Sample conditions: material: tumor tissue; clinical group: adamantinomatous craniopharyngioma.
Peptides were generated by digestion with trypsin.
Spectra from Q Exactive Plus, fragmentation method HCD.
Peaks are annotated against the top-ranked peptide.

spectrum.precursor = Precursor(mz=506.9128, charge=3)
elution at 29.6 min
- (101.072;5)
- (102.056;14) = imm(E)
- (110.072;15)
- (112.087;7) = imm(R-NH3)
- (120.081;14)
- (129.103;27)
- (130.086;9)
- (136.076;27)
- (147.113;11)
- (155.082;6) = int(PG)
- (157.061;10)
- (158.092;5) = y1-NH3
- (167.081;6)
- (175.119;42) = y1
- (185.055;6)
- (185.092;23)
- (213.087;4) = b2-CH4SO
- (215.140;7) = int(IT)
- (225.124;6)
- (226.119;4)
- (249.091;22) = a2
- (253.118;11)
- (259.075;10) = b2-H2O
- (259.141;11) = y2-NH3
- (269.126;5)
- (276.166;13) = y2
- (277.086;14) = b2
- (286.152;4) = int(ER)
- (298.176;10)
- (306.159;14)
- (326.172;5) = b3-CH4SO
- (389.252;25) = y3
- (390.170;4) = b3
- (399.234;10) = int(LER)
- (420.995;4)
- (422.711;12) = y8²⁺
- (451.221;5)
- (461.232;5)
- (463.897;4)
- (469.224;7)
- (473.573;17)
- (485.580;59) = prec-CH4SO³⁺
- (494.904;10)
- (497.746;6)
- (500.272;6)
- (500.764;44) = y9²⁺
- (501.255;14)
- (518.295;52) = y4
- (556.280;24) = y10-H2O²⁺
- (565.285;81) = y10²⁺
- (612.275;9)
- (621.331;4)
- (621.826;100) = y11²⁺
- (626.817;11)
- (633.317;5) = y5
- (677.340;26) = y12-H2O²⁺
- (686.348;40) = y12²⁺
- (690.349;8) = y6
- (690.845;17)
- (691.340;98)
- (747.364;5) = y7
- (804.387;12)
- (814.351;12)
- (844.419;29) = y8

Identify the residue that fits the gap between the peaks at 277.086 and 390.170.
The step is 113.084; leucine or isoleucine (L/I) has residue mass 113.084 and matches it.

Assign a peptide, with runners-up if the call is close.
1. M[Oxidation]ELERPGGN[Deamidated]EITR | almost certain, 99%